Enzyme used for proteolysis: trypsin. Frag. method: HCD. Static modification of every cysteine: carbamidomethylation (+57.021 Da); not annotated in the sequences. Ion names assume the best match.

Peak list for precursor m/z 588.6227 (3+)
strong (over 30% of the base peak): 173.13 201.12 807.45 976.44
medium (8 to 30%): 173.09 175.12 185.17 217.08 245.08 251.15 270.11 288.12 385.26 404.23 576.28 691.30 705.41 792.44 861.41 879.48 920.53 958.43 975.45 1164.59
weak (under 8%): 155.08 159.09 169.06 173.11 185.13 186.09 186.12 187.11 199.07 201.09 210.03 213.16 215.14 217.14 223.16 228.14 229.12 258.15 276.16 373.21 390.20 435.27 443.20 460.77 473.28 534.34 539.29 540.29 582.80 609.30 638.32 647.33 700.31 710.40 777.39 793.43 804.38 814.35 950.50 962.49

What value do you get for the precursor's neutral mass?
1762.846 Da, obtained as 3 × (m/z − 1.00728).

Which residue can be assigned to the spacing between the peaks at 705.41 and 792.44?
The step is 87.03; serine (S) has residue mass 87.03 and matches it.

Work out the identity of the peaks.
y1 (175.12), a2 (223.16), b2 (251.15), y3 (435.27), b8 2+ (443.20), y4 (534.34), b5 (540.29), b6 (700.31), y6 (705.41), y7 (792.44), b7 (814.35), y8 (879.48), y9 (950.50)

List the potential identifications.
HISTTCNASSGNVFLR
Reliability: very high
Close rivals: none close

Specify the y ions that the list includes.
y1, y3, y4, y6, y7, y8 and y9.

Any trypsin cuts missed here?
Zero missed sites.

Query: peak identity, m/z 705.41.
The ion at m/z 705.41 is y6, corresponding to the last 6 residues (GNVFLR), charge 1+.

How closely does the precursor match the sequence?
Calculated m/z 588.6213 implies an error of +2.4 ppm.